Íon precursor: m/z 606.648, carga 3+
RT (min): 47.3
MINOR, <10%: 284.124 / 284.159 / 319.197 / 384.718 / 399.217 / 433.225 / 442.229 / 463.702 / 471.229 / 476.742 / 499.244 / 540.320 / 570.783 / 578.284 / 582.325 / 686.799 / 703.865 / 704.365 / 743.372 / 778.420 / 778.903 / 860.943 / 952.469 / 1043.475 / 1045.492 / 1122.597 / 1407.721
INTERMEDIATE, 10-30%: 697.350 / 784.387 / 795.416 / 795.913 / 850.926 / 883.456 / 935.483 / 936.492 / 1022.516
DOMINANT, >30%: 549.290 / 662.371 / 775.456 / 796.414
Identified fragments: 319.20 -> y3 +TAK | 549.29 -> y5 +TE | 662.37 -> y6 +L | 775.46 -> y7 +L | 935.48 -> y8 +C(+57.02) | 1022.52 -> y9 +S | 795.42 -> y15^2+ | 582.33 -> b6 | 697.35 -> b7 +D | 796.41 -> b8 +V | 883.46 -> b9 +S | 442.23 -> b9^2+ | 1043.48 -> b10 +C(+57.02) | 850.93 -> y16-H2O^2+ | 433.23 -> b9-H2O^2+ | 284.12 -> PAD internal | 795.91 -> y15^2+ isotope | 936.49 -> y8 isotope
First choice: VEGKPADVSC(+57.02)LLTETAK (prob. 99%)
Mods: carbamidomethylation on C10
Formula: C77H132N20O28S
Calculated mass: 1816.9241 Da
Backbone bonds with an ion: 9 of 16
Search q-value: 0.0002
Observed mass: 1816.922 Da

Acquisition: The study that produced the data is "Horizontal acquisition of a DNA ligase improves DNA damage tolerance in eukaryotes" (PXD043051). In terms of species, the sample is from Adineta vaga. Conditions of this sample: material: whole animal soluble protein extract. Protease used: trypsin. Which instrument? timsTOF Pro.